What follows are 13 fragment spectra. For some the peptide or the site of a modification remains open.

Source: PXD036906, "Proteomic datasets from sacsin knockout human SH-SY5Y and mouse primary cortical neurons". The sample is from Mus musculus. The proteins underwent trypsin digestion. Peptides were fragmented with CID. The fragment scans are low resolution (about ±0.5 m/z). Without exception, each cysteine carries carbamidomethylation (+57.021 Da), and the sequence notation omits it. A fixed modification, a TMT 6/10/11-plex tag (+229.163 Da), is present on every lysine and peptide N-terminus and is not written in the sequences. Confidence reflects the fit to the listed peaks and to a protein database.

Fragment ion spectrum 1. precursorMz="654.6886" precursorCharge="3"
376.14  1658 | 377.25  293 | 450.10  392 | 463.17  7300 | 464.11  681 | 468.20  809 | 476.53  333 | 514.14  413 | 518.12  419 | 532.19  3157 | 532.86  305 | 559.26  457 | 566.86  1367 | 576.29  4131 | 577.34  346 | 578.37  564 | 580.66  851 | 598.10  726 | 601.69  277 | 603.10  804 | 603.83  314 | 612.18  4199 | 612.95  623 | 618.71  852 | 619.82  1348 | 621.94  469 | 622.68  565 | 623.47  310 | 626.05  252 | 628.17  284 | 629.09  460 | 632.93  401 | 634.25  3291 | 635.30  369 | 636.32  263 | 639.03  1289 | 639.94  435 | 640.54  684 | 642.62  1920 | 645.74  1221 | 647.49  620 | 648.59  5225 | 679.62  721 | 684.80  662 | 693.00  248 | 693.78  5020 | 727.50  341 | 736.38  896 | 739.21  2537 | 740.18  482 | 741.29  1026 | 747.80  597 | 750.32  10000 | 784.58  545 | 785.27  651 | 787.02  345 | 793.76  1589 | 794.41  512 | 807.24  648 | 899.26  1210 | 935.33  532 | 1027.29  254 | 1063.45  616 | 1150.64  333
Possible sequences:
* HTPLEQQCYISK (near certain)
Elemental formula: C81[13C]8H142N20[15N]2O25S | Bond coverage: 9 of 11
Marked peaks: 376.14 [y1], 377.25 [y1 isotope], 463.17 [y2], 464.11 [y2 isotope], 468.20 [b2], 514.14 [y6 2+], 532.19 [b7 2+], 559.26 [y3-NH3], 576.29 [y3], 577.34 [y3 isotope], 578.37 [y7 2+], 603.10 [b8-H2O 2+], 612.18 [b8 2+], 642.62 [y8 2+], 648.59 [precursor-H2O 3+], 693.78 [b9 2+], 741.29 [b10-H2O 2+], 747.80 [y10 2+], 750.32 [b10 2+], 793.76 [b11 2+], 899.26 [y5], 935.33 [b6], 1063.45 [b7]

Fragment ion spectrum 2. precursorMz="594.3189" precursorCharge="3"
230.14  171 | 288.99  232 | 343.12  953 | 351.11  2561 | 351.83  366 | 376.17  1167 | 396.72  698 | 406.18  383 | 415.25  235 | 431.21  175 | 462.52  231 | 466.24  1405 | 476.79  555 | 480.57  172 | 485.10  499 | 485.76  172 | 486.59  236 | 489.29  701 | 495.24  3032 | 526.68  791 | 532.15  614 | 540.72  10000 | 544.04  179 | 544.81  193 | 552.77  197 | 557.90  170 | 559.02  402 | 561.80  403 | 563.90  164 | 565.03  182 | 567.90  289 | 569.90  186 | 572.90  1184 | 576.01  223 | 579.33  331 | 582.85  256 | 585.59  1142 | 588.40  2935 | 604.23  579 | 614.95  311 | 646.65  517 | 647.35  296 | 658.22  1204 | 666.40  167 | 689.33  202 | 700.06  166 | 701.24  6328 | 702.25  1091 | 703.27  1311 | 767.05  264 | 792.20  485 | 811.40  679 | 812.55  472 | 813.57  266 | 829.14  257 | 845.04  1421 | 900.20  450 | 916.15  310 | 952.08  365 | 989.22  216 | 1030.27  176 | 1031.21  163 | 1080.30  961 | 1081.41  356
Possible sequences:
* HVPNDCQPDLK (near certain)
Elemental formula: C71[13C]8H127N19[15N]2O23S | Bond coverage: 7 of 10
Marked peaks: 351.11 [y4 2+], 376.17 [y1], 396.72 [b5 2+], 415.25 [y5 2+], 466.24 [b2], 476.79 [b6 2+], 489.29 [y2], 495.24 [y6 2+], 540.72 [b7 2+], 588.40 [precursor-H2O 3+], 604.23 [y3], 646.65 [b9 2+], 658.22 [y9 2+], 701.24 [y4], 702.25 [y4 isotope], 703.27 [b10 2+], 792.20 [b5], 811.40 [y5-H2O], 1080.30 [b7], 1081.41 [b7 isotope]

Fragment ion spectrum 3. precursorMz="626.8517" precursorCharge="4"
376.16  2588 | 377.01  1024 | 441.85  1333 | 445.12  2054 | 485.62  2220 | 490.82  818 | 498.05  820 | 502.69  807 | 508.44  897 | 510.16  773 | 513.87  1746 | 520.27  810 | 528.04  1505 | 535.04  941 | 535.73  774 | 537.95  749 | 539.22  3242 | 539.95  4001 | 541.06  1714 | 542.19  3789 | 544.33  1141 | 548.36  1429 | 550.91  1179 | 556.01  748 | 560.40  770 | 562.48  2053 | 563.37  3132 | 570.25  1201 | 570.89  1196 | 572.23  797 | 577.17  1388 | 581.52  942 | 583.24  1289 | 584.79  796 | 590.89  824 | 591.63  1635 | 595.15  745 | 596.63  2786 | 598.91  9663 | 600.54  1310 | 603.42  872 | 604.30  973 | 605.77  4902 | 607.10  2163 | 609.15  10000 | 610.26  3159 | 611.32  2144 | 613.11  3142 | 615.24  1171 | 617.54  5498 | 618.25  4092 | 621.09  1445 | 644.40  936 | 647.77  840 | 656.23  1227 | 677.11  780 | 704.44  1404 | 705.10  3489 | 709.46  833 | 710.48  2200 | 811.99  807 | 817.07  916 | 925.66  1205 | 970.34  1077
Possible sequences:
* TNPLNITLPFSFIDYYK (very likely)
Elemental formula: C115[13C]8H184N22[15N]2O31 | Bond coverage: 8 of 16
Marked peaks: 376.16 [y1], 445.12 [b2], 539.22 [y2], 539.95 [b8-H2O 2+], 542.19 [b3], 656.23 [y8 2+], 705.10 [y9 2+], 811.99 [y11 2+], 925.66 [y13 2+]

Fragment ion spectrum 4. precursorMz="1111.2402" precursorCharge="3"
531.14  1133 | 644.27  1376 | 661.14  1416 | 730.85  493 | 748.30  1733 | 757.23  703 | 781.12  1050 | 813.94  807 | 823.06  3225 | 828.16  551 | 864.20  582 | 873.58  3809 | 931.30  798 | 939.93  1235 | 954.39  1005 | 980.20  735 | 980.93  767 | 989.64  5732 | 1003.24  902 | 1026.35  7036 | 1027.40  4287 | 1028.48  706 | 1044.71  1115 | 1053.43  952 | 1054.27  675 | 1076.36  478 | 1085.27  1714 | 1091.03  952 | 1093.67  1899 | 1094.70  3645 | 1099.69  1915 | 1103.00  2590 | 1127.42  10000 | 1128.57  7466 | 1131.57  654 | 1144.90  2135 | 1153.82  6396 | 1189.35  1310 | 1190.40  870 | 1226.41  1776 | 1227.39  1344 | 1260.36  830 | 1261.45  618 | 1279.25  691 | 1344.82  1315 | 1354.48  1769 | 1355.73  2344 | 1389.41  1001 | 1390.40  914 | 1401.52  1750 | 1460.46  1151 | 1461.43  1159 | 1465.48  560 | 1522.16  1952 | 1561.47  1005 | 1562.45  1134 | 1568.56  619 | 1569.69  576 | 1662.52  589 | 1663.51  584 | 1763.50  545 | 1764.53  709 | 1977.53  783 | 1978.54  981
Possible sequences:
* GSASESPSASVAEATTTDVQVTPTALLQLDR (near certain)
Elemental formula: C137[13C]4H236N37[15N]O54 | Bond coverage: 21 of 30
Marked peaks: 531.14 [y4], 644.27 [y5], 661.14 [b5], 730.85 [b14 2+], 748.30 [b6], 757.23 [y6], 781.12 [b15 2+], 823.06 [b16-H2O 2+], 828.16 [y7], 873.58 [b17-H2O 2+], 939.93 [b18 2+], 980.20 [b19-H2O 2+], 989.64 [b19 2+], 1003.24 [b9], 1026.35 [y9], 1027.40 [y9 isotope], 1053.43 [b20 2+], 1103.00 [b21 2+], 1127.42 [y10], 1128.57 [y10 isotope], 1153.82 [b22 2+], 1189.35 [b11], 1190.40 [b11 isotope], 1226.41 [y11], 1227.39 [y11 isotope], 1260.36 [b12], 1261.45 [b12 isotope], 1344.82 [b26 2+], 1354.48 [y12], 1389.41 [b13], 1390.40 [b13 isotope], 1401.52 [b27 2+], 1460.46 [b14], 1461.43 [b14 isotope], 1465.48 [b28 2+], 1522.16 [b29 2+], 1561.47 [b15], 1562.45 [b15 isotope], 1568.56 [y14], 1569.69 [y14 isotope], 1662.52 [b16], 1663.51 [b16 isotope], 1763.50 [b17], 1764.53 [b17 isotope], 1977.53 [b19], 1978.54 [b19 isotope]

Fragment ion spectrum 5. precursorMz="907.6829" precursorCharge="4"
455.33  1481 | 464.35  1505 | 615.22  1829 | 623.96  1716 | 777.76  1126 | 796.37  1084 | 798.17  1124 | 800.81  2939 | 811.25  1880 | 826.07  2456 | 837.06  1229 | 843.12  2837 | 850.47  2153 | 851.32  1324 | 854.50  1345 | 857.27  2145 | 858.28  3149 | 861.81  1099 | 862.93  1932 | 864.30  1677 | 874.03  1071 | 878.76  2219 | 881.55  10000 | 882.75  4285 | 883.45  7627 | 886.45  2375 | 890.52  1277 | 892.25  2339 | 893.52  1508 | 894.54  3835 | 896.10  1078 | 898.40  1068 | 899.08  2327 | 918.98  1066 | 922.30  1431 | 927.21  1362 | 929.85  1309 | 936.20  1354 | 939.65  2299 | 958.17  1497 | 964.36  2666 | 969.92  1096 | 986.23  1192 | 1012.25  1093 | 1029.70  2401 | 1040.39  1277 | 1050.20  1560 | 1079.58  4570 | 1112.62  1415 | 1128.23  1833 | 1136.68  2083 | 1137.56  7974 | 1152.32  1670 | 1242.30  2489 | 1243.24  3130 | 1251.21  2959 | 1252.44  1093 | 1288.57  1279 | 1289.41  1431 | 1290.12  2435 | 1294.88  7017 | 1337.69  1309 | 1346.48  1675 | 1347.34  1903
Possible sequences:
* SNS[Phospho]DITISDIDTEDVLDQHAVNPNTGAALHR (likely)
* S[Phospho]NSDITISDIDTEDVLDQHAVNPNTGAALHR (long shot)
Marked peaks (top candidate): 615.22 [b4-H3PO4], 800.81 [y15 2+], 883.45 [precursor-H3PO4 4+], 927.21 [b6], 958.17 [b15 2+], 964.36 [y18 2+], 1040.39 [b7], 1079.58 [y20 2+], 1251.21 [y23 2+], 1294.88 [y24 2+], 1337.69 [b10-H2O or b22-H2O 2+], 1346.48 [b23-H3PO4 2+ or b22 2+]

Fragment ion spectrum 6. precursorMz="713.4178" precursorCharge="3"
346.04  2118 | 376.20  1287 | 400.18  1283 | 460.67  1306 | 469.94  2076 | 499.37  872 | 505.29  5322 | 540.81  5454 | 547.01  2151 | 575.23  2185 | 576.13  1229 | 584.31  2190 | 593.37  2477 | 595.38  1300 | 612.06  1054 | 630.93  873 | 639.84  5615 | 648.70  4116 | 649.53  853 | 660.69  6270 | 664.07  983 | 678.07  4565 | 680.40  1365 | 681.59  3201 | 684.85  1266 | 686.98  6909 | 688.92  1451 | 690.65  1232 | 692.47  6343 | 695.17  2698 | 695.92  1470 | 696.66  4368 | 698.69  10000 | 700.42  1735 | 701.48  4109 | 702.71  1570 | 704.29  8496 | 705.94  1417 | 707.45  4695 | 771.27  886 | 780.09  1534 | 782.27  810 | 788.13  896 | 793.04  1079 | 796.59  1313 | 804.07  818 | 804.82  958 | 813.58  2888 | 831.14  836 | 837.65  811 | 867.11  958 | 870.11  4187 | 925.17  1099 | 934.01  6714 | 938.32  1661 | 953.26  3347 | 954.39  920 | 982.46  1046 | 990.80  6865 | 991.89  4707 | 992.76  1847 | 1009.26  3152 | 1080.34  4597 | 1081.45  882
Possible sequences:
* GLFIQQLRPTQNLQPR (near certain)
Elemental formula: C93[13C]4H161N28[15N]O25 | Bond coverage: 7 of 15
Marked peaks: 400.18 [y3 or b2], 593.37 [b8 2+], 612.06 [y10 2+], 692.47 [b10 2+], 707.45 [precursor-H2O 3+], 796.59 [y13 2+], 813.58 [b12 2+], 870.11 [y14 2+ or b13 2+], 925.17 [b14-H2O 2+], 934.01 [b14 2+], 982.46 [b15 2+]

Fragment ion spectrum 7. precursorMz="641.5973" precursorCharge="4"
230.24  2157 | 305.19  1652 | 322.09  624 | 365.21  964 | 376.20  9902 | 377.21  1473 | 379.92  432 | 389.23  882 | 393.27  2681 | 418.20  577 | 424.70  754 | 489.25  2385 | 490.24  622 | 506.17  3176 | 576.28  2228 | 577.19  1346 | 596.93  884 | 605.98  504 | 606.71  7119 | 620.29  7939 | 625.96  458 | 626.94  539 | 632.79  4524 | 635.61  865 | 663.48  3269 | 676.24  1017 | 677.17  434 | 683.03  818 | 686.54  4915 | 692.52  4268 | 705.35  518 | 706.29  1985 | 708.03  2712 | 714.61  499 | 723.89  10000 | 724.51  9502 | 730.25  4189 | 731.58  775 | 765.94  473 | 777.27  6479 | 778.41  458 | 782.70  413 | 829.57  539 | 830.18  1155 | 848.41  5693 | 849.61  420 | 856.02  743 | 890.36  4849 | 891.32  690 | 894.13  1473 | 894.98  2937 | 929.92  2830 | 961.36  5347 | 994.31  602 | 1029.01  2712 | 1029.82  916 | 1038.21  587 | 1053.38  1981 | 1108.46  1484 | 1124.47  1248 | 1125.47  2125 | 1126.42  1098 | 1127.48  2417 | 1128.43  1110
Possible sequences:
* SLAYLSAATHGLDEEAESLK (very likely)
Elemental formula: C107[13C]8H185N25[15N]2O38 | Bond coverage: 8 of 19
Marked peaks: 376.20 [y1], 377.21 [y1 isotope], 389.23 [b5 2+ or y5 2+], 489.25 [y2], 490.24 [y2 isotope], 576.28 [y3], 705.35 [y4], 708.03 [b12 2+], 777.27 [b5], 778.41 [b5 isotope], 830.18 [b14 2+], 894.13 [y15 2+], 929.92 [b16 2+], 994.31 [b17 2+], 1029.01 [b18-H2O 2+], 1038.21 [b18 2+], 1124.47 [y19 2+]

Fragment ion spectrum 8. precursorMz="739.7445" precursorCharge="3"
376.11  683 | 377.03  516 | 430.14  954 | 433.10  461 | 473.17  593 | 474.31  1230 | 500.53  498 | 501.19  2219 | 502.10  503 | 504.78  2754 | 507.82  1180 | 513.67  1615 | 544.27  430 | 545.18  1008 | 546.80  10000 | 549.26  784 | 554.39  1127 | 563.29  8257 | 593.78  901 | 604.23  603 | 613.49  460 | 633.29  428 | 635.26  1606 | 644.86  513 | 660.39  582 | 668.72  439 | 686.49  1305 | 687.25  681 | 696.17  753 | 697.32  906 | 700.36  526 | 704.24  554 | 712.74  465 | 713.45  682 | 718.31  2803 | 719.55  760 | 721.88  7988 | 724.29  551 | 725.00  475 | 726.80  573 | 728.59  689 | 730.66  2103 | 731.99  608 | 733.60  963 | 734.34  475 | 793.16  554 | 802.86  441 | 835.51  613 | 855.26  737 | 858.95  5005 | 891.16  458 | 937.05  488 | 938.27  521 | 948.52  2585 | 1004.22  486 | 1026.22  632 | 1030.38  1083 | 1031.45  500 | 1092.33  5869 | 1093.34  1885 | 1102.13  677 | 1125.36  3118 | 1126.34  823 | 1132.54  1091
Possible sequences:
* LSPPGGSGSGVPGGGPLLPTAGR (very likely)
Elemental formula: C94[13C]4H162N27[15N]O30 | Bond coverage: 4 of 22
Marked peaks: 430.14 [b2], 501.19 [y5], 502.10 [y5 isotope], 513.67 [b10 2+], 546.80 [y12 2+], 554.39 [b11-H2O 2+], 563.29 [b11 2+], 697.32 [b15 2+ or y16 2+], 733.60 [precursor-H2O 3+], 858.95 [b18 2+], 1092.33 [y12], 1093.34 [y12 isotope], 1125.36 [b11], 1126.34 [b11 isotope]

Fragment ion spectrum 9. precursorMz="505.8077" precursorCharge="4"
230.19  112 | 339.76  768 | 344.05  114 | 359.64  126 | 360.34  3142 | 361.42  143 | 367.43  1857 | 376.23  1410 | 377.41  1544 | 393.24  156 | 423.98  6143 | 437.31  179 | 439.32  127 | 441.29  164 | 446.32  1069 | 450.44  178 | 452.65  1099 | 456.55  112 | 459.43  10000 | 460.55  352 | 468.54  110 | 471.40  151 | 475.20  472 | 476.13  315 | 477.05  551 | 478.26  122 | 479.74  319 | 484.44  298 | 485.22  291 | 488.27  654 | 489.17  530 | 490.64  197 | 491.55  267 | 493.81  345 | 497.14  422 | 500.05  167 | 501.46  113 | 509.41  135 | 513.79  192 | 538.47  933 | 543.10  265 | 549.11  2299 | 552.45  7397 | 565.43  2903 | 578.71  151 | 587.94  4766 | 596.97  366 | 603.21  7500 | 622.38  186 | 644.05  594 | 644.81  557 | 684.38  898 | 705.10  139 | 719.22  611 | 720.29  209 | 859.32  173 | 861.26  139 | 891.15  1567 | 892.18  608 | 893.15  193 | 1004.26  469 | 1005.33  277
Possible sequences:
* LCDSGELVAIKK (near certain)
Elemental formula: C81[13C]12H161N18[15N]3O25S | Bond coverage: 5 of 11
Marked peaks: 367.43 [y2 2+], 376.23 [y1], 377.41 [y6 3+], 423.98 [y3 2+], 446.32 [b6 2+], 459.43 [y4 2+], 475.20 [a2], 493.81 [b7-H2O 2+], 552.45 [b8 2+], 565.43 [y6 2+], 587.94 [b9 2+], 891.15 [b6], 892.18 [b6 isotope]

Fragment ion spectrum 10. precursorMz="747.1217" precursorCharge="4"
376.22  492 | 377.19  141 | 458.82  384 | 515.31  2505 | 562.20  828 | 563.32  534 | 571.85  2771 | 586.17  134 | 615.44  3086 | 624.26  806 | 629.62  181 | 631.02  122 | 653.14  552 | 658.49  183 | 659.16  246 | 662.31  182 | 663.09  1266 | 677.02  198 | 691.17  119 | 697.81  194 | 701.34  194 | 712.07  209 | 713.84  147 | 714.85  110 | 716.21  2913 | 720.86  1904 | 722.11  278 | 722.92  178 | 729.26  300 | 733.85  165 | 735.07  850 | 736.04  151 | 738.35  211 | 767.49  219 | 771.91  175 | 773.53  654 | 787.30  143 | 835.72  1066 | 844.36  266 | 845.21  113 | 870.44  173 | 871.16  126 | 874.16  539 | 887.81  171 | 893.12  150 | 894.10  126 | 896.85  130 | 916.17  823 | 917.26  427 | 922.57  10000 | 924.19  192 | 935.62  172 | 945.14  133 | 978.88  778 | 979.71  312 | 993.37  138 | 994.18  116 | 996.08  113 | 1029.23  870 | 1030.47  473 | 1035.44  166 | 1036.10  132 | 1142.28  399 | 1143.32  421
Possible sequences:
* GIEEEEILPGFILCEPSNLCHSGR (very likely)
Elemental formula: C126[13C]4H206N33[15N]O42S2 | Bond coverage: 5 of 23
Marked peaks: 515.31 [b7 2+ or y13 3+], 571.85 [b8 2+], 615.44 [y16 3+], 712.07 [y6-NH3], 729.26 [y6], 835.72 [b13 2+], 916.17 [b6], 917.26 [b6 isotope], 922.57 [y16 2+], 978.88 [y17 2+], 1029.23 [b7], 1142.28 [b8]

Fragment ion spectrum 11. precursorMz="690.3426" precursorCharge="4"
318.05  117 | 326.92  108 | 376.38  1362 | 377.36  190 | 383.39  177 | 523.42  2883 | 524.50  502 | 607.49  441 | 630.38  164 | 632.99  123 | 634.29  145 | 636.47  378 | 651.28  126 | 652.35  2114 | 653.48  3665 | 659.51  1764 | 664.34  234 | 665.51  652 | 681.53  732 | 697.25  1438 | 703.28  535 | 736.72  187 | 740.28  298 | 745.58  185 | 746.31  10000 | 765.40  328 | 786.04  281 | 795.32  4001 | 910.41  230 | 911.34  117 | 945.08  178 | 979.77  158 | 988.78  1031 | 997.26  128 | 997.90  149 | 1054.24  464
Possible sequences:
* ELSHS[Phospho]PPRENSFESSLEFK (toss-up)
* ELSHSPPRENS[Phospho]FESSLEFK (long shot)
* ELS[Phospho]HSPPRENSFESSLEFK (long shot)
Marked peaks (top candidate): 376.38 [y1], 377.36 [y1 isotope], 523.42 [y2], 524.50 [y2 isotope], 636.47 [b14 3+], 652.35 [y3], 659.51 [b15-H2O 3+], 665.51 [b15 3+], 697.25 [b16-H2O 3+], 703.28 [b16 3+], 746.31 [b17 3+], 795.32 [b18 3+], 910.41 [b13 2+], 988.78 [b15-H2O 2+], 1054.24 [b16 2+]

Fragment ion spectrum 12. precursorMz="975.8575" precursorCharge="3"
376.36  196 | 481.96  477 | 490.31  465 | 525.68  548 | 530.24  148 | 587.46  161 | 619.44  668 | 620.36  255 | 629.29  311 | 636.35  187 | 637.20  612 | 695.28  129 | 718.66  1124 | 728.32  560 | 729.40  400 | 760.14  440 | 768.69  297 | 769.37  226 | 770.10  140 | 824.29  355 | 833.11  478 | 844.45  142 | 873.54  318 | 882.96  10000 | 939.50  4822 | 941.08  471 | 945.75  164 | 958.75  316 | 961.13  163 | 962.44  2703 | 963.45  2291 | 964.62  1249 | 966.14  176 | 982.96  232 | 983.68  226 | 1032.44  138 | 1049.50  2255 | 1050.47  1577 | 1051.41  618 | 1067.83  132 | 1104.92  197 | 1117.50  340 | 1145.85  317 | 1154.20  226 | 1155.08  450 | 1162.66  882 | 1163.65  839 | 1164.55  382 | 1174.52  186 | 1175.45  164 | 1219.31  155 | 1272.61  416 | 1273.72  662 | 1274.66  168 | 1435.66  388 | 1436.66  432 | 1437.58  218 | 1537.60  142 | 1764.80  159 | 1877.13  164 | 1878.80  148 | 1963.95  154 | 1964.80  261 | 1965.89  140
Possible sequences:
* TQAVVDQSDVYTQVLSPFVENK (near certain)
Elemental formula: C125[13C]8H211N29[15N]2O42 | Bond coverage: 11 of 21
Marked peaks: 481.96 [y6 2+], 490.31 [y2], 530.24 [b3], 619.44 [y3], 620.36 [y3 isotope], 629.29 [b4], 718.66 [b11 2+ or y4], 728.32 [b5], 760.14 [b12-H2O 2+], 833.11 [b13 2+], 873.54 [b14-H2O 2+], 962.44 [y6], 1049.50 [y7], 1050.47 [y7 isotope], 1154.20 [b19 2+], 1162.66 [y8], 1272.61 [b10], 1435.66 [b11], 1436.66 [b11 isotope], 1963.95 [b16]

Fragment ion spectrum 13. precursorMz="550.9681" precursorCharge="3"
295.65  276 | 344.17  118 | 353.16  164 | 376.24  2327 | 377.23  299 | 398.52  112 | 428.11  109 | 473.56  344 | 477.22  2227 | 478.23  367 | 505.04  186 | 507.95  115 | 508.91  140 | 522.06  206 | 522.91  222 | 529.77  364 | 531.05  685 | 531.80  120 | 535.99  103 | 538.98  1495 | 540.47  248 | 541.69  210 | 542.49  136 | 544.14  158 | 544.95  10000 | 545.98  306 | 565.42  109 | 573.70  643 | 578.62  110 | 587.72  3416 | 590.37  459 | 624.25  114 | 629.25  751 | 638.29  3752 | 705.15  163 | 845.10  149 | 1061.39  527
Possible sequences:
* WWDQTDLTK (near certain)
Elemental formula: C71[13C]8H117N15[15N]2O21 | Bond coverage: 4 of 8
Marked peaks: 295.65 [y3 2+], 376.24 [y1], 377.23 [y1 isotope], 473.56 [b5 2+], 477.22 [y2], 478.23 [y2 isotope], 522.06 [b6-H2O 2+], 531.05 [b6 2+], 544.95 [precursor-H2O 3+], 587.72 [b7 2+], 590.37 [y3], 629.25 [b8-H2O 2+], 638.29 [b8 2+], 1061.39 [b6]